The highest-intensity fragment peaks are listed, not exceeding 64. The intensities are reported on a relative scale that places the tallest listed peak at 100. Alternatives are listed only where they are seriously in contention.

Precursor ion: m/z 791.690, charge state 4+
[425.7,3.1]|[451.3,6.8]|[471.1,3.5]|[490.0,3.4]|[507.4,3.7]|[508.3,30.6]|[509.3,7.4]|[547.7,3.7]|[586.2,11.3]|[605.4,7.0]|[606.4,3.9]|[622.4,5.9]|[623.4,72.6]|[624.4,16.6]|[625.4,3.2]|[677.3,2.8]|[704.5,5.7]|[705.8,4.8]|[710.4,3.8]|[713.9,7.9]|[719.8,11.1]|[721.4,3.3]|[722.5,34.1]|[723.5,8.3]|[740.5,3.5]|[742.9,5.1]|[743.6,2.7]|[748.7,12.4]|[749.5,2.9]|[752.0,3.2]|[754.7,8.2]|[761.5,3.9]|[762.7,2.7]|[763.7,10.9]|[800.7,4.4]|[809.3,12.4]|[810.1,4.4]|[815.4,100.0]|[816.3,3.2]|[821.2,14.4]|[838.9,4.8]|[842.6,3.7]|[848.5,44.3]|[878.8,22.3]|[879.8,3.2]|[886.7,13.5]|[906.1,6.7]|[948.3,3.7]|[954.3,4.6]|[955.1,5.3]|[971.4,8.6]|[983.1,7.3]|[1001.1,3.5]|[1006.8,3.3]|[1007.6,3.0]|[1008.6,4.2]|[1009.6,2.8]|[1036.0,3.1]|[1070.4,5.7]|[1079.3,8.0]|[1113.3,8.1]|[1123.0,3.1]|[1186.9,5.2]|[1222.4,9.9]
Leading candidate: [+304.2054]-K[+304.2054]IQK[+304.2054]DDDGQSESQAVNGK[+304.2054]
Certainty: high, 90%
Modifications: an iTRAQ 8-plex tag on the N-terminus, an iTRAQ 8-plex tag on K1, an iTRAQ 8-plex tag on K4 and an iTRAQ 8-plex tag on K18; Molecular formula: C106[13C]28H227N37[15N]4O45; Monoisotopic mass: 3162.7556 Da; Matched intensity: 49%; Cleavages seen: 11 of 17; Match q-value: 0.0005; Protein: Chromogranin-A (Chga, P10354); Location: 277-294; Precursor neutral mass: 3162.731 Da; Order not shown by the fragments: K1-D5, G8-Q9, S10-E11
Fragment matches:
[425.7,3.1] (?)|[451.3,6.8] (y(1)+)|[471.1,3.5] (?)|[490.0,3.4] (?)|[507.4,3.7] (?)|[508.3,30.6] (y(2)+)|[509.3,7.4] (y(2)+ M+1)|[547.7,3.7] (?)|[586.2,11.3] (?)|[605.4,7.0] (y(3)-NH3+)|[606.4,3.9] (?)|[622.4,5.9] (y(3)+)|[623.4,72.6] (?)|[624.4,16.6] (?)|[625.4,3.2] (?)|[677.3,2.8] (?)|[704.5,5.7] (?)|[705.8,4.8] (?)|[710.4,3.8] (?)|[713.9,7.9] (?)|[719.8,11.1] (b(11)+++)|[721.4,3.3] (y(4)+)|[722.5,34.1] (?)|[723.5,8.3] (?)|[740.5,3.5] (?)|[742.9,5.1] (?)|[743.6,2.7] (?)|[748.7,12.4] (b(12)+++)|[749.5,2.9] (?)|[752.0,3.2] (?)|[754.7,8.2] (b(5)-H2O++)|[761.5,3.9] (?)|[762.7,2.7] (?)|[763.7,10.9] (b(5)++)|[800.7,4.4] (?)|[809.3,12.4] (?)|[810.1,4.4] (?)|[815.4,100.0] (b(14)+++)|[816.3,3.2] (?)|[821.2,14.4] (b(6)++)|[838.9,4.8] (?)|[842.6,3.7] (?)|[848.5,44.3] (b(15)+++)|[878.8,22.3] (b(7)++)|[879.8,3.2] (?)|[886.7,13.5] (?)|[906.1,6.7] (?)|[948.3,3.7] (?)|[954.3,4.6] (?)|[955.1,5.3] (?)|[971.4,8.6] (b(9)++)|[983.1,7.3] (?)|[1001.1,3.5] (?)|[1006.8,3.3] (?)|[1007.6,3.0] (?)|[1008.6,4.2] (?)|[1009.6,2.8] (?)|[1036.0,3.1] (?)|[1070.4,5.7] (?)|[1079.3,8.0] (b(11)++)|[1113.3,8.1] (?)|[1123.0,3.1] (?)|[1186.9,5.2] (b(13)++)|[1222.4,9.9] (b(14)++)

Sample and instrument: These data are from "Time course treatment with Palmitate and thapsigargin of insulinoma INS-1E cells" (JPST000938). The sample was sourced from Rattus rattus. The sample: material: INS-1E insulinoma cells; strain: INS-1E. Enzyme: trypsin. The spectra come from LTQ Orbitrap Velos, and fragmentation was by CID. Low-resolution MS/MS; allow 0.5 m/z on fragment masses.